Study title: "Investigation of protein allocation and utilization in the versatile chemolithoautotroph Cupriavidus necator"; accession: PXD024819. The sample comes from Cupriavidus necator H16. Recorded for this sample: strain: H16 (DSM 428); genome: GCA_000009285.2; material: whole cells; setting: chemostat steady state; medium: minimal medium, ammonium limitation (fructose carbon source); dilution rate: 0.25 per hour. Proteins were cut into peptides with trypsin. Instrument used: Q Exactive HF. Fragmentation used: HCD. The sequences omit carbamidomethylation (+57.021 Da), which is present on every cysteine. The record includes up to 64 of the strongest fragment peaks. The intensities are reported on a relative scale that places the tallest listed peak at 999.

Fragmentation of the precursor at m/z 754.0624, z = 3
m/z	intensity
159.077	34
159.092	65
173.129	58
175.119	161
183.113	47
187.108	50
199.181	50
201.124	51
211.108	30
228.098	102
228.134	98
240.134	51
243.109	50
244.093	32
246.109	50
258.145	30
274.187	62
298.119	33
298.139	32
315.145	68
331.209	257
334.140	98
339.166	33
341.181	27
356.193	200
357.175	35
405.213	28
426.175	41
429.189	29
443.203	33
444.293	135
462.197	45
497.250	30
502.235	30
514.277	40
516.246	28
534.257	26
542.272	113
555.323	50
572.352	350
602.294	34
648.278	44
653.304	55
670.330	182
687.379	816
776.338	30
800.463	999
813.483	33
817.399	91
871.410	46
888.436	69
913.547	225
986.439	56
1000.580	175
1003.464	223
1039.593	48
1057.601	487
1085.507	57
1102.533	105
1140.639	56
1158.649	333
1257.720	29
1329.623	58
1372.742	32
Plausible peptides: {"LNQWQFADVTGSLIDQLGVR": 0.99}
Modified residues: none
Explained intensity: 93%
Backbone bonds with an ion: 18 of 19
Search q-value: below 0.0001
From protein: Alkyl hydroperoxide reductase C (H16_A1460, Q0KBM6)
Residues: 102-121
Order not fixed by the main ion series: L1-N2
Annotation:
159.077	34	int(TG)
159.092	65	immonium W
173.129	58	int(VT-CO)
175.119	161	y1
183.113	47	int(VT-H2O)
187.108	50	?
199.181	50	?
201.124	51	int(VT)
211.108	30	b2-NH3
228.098	102	int(TGS-H2O)
228.134	98	b2
240.134	51	int(VTG-H2O)
243.109	50	int(NQ)
244.093	32	int(DQ)
246.109	50	int(TGS)
258.145	30	int(VTG)
274.187	62	y2
298.119	33	?
298.139	32	?
315.145	68	int(QW)
331.209	257	y3
334.140	98	int(FAD)
339.166	33	b3-NH3
341.181	27	?
356.193	200	b3
357.175	35	int(IDQ)
405.213	28	?
426.175	41	?
429.189	29	int(NQW)
443.203	33	int(QWQ)
444.293	135	y4
462.197	45	int(QFAD)
497.250	30	?
502.235	30	?
514.277	40	a4
516.246	28	?
534.257	26	?
542.272	113	b4
555.323	50	y5-NH3
572.352	350	y5
602.294	34	?
648.278	44	?
653.304	55	b5-NH3
670.330	182	b5
687.379	816	y6
776.338	30	?
800.463	999	y7
813.483	33	?
817.399	91	b6
871.410	46	b7-NH3
888.436	69	b7
913.547	225	y8
986.439	56	b8-NH3
1000.580	175	y9
1003.464	223	b8
1039.593	48	y10-H2O
1057.601	487	y10
1085.507	57	b9-NH3
1102.533	105	b9
1140.639	56	y11-H2O
1158.649	333	y11
1257.720	29	y12
1329.623	58	b12-H2O
1372.742	32	y13